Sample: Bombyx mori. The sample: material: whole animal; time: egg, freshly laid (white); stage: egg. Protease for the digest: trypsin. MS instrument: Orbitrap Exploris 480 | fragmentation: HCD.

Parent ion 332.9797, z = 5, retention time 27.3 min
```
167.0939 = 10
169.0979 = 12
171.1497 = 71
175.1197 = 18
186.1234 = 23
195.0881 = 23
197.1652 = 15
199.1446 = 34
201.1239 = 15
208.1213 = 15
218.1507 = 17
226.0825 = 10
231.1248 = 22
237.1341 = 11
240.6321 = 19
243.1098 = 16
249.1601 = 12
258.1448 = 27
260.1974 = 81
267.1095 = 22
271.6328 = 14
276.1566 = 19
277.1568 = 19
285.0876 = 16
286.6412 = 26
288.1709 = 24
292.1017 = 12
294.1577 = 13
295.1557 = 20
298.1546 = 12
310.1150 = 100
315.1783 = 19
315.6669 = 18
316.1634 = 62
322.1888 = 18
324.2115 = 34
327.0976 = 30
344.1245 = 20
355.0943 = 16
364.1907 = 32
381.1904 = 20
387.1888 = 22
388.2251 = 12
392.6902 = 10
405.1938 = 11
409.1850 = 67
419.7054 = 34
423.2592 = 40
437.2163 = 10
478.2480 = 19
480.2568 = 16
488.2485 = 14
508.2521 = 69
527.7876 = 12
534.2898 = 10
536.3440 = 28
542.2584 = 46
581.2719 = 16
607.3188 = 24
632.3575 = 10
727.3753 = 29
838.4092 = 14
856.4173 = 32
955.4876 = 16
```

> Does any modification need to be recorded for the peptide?
Nope.

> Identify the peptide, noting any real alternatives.
  VVDGHVVVEGKHEEK (confidence 99%)

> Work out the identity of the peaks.
310.1150 is int DGH; 171.1497 is a2; 508.2521 is b5; 409.1850 is int VDGH; 542.2584 is y4; 419.7054 is y7-H2O(2+); 199.1446 is b2; 856.4173 is y7; 364.1907 is y6(2+); 727.3753 is y6; 258.1448 is y2-H2O; 607.3188 is b6; 387.1888 is y3-H2O; 295.1557 is b6-H2O(2+); 276.1566 is y2; 478.2480 is y8(2+); 480.2568 is a5; 955.4876 is y8; 838.4092 is y7-H2O; 271.6328 is y4(2+); 488.2485 is y13(3+); 294.1577 is int GHV

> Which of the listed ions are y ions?
y2, y4, y6, y7, y8 and y13.

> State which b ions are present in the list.
b2, b5 and b6.

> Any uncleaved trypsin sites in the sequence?
1 left uncut: after K11.